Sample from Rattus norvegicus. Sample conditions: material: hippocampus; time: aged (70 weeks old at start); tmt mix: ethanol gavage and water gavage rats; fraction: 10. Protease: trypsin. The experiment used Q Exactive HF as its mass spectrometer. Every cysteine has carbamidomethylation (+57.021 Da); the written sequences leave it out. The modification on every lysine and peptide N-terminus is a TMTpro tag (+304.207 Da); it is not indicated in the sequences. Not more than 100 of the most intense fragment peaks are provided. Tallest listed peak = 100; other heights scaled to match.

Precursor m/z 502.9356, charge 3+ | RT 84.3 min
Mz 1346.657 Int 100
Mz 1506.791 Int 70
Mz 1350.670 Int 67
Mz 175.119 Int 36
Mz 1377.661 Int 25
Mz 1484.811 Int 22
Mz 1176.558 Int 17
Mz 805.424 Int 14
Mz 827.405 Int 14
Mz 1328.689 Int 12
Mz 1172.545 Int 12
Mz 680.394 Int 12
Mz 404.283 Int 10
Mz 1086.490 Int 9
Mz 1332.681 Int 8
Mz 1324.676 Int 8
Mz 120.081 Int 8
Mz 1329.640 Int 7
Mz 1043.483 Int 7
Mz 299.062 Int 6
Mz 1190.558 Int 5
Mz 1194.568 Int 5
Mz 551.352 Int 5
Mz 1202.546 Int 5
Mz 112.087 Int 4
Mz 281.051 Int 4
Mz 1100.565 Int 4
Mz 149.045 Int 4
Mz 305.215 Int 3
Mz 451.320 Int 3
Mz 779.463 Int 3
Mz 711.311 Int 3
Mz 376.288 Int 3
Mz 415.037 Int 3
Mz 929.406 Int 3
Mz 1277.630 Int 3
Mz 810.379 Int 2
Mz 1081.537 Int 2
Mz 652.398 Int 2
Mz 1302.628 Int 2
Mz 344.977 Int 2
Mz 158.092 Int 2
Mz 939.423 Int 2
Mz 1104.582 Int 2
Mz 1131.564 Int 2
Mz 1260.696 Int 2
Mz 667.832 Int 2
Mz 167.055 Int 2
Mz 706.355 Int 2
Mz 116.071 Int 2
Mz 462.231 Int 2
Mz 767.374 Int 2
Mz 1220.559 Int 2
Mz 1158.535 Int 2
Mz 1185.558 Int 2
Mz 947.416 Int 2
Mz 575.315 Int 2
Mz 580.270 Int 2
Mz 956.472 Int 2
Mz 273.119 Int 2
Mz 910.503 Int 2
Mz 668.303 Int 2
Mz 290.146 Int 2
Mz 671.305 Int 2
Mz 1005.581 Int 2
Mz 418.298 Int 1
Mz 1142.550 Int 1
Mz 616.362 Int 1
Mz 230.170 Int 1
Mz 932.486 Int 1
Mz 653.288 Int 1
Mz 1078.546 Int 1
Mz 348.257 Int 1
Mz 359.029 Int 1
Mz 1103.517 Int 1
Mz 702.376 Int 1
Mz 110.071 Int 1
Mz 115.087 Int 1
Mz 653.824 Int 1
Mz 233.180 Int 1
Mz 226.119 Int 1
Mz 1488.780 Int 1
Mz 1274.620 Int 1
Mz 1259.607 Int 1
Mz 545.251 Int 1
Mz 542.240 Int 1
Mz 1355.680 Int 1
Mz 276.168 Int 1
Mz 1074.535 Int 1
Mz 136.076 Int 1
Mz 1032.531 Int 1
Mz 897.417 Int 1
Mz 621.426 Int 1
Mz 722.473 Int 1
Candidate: VFEVMLATDR with a sodium ion in place of a proton (+21.982 Da) (unlocalised) 0.90
Protein match: Protein-L-isoaspartate(D-aspartate) O-methyltransferase (Pcmt1, P22062) | Protein positions: 28-37 | Taxon: Rattus norvegicus
Identified fragments:
112.09	immonium R-NH3
120.08	immonium F
158.09	y_1-NH3
175.12	y_1
273.12	y_2-NH3
290.15	y_2
305.22	intact tag
376.29	a_1
404.28	b_1
462.23	y_4
551.35	b_2
575.32	y_5
702.38	b_3
706.36	y_6
805.42	y_7
932.49	b_5
939.42	y_8-NH3
1086.49	y_9-NH3
1103.52	y_9
1332.68	b_9
1506.79	precursor